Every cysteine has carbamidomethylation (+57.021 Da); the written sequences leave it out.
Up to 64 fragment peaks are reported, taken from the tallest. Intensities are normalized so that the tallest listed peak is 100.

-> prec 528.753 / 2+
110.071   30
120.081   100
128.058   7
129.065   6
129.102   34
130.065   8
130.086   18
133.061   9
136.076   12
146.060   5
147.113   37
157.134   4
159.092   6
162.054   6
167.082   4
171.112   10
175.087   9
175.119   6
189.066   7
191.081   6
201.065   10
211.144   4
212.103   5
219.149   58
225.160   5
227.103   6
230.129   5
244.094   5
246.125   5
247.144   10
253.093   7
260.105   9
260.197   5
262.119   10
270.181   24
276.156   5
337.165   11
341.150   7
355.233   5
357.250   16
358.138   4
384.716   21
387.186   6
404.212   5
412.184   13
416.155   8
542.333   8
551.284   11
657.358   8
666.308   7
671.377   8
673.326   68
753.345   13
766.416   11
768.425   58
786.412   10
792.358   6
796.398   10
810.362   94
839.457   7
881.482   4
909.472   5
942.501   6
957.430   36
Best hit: VFGSDFQEK, secure
Mods: none
Formula: C48H69N11O16
Cleavages seen: 8 of 8
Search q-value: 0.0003
Protein match: Ubiquitin-like modifier-activating enzyme 1 (Uba1, Q02053)
Precursor neutral mass: 1055.491 Da
Residues the ladder does not order: none
Fragment annotation: Imm-F (120.081) | y1-H2O (129.102) | y1-NH3 (130.086) | y1 (147.113) | a2 (219.149) | b2 (247.144) | y2 (276.156) | y3-NH3 (387.186) | y3 (404.212) | y4 (551.284) | y5 (666.308) | y6 (753.345) | y7-H2O (792.358) | y7 (810.362) | y8 (957.430)

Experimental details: Species in the dataset: Homo sapiens and Mus musculus. Recorded for this sample: strain: C57BL/6; material: cerebellum; genotype: Sacs knockout; extract: whole tissue lysate (8 M urea); method: Orbitrap Exploris 480. The protease used was trypsin. Fragmented using HCD.